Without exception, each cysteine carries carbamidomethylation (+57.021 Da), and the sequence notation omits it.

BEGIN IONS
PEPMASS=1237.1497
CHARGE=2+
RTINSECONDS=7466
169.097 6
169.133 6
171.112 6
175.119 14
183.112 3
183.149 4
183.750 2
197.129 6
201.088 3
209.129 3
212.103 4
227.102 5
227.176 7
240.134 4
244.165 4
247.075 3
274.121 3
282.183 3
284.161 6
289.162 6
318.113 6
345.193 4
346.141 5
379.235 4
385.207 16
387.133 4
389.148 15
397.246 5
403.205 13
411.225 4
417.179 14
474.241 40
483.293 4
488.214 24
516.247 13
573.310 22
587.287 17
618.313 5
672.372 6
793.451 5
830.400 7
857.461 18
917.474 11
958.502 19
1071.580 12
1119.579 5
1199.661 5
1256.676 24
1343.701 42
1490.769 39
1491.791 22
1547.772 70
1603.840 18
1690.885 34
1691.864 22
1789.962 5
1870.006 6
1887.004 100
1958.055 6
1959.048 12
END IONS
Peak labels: 175.119 -> y_1, 289.162 -> y_2, 403.205 -> y_3, 474.241 -> y_4, 573.310 -> y_5, 672.372 -> y_6, 857.461 -> y_8, 958.502 -> y_9, 1071.580 -> y_10, 1199.661 -> y_11, 1256.676 -> y_12, 1343.701 -> y_13, 1490.769 -> y_14, 1603.840 -> y_15, 1690.885 -> y_16, 1789.962 -> y_17, 1887.004 -> y_18, 1958.055 -> y_19, 171.112 -> b_2, 385.207 -> b_4, 516.247 -> b_5, 587.287 -> b_6, 169.097 -> internal AP, 169.133 -> internal PV-CO, 197.129 -> internal PV, 247.075 -> internal DM, 284.161 -> internal PVS, 318.113 -> internal DMA, 346.141 -> internal VDM, 397.246 -> internal PVSL, 417.179 -> internal VDMA, 1959.048 -> y_19 13C
Match: AVVDMAPVSLFSGQLTGQVVANNR
Estimated probability: 0.99
PTMs: none
Chemical formula: C107H177N31O34S
Bonds covered: 20 of 23
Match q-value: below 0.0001
Protein's organism: Ruegeria pomeroyi
Stretches of unproven order: A1-V2, V3-D4, G17-Q18

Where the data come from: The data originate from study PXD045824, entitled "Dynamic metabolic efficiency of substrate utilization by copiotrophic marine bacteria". The study covers Alteromonas macleodii and Ruegeria pomeroyi DSS-3. Conditions of this sample: strain: DSS-3; material: cells; medium: acetate. Cleavage enzyme: trypsin. Spectra from Orbitrap Fusion.